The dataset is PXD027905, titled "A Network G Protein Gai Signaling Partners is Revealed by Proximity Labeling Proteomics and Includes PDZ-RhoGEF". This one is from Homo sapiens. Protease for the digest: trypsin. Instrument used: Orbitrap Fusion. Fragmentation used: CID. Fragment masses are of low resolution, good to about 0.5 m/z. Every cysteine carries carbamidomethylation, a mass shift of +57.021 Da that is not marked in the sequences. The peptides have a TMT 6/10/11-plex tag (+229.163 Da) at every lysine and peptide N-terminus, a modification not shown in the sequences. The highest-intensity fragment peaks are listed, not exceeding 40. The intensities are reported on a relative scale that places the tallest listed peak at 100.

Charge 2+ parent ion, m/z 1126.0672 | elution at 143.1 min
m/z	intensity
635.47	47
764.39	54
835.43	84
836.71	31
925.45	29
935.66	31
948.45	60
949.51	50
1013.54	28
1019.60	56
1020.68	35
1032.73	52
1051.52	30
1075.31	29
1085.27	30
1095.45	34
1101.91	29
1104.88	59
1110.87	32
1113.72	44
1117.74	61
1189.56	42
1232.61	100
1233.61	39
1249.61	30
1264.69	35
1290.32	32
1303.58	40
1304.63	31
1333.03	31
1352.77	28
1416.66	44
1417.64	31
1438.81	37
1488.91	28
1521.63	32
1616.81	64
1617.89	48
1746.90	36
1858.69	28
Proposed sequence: YIEEALANMSSQTYVFR [0.99]
Mass error: +0.2 ppm
Cleavages seen: 7 of 16
Species: Homo sapiens
Neutral mass: 2250.120 Da
Order not fixed by the main ion series: Y1-E3, N8-M9, Q12-R17
Peak annotations:
* 635.47 = b3
* 764.39 = b4
* 835.43 = b5
* 948.45 = b6
* 1019.60 = b7
* 1020.68 = b7 iso1
* 1232.61 = y10
* 1233.61 = y10 iso1
* 1264.69 = b9
* 1303.58 = y11
* 1304.63 = y11 iso1
* 1416.66 = y12
* 1417.64 = y12 iso1
* 1438.81 = b11
* 1616.81 = y14
* 1617.89 = y14 iso1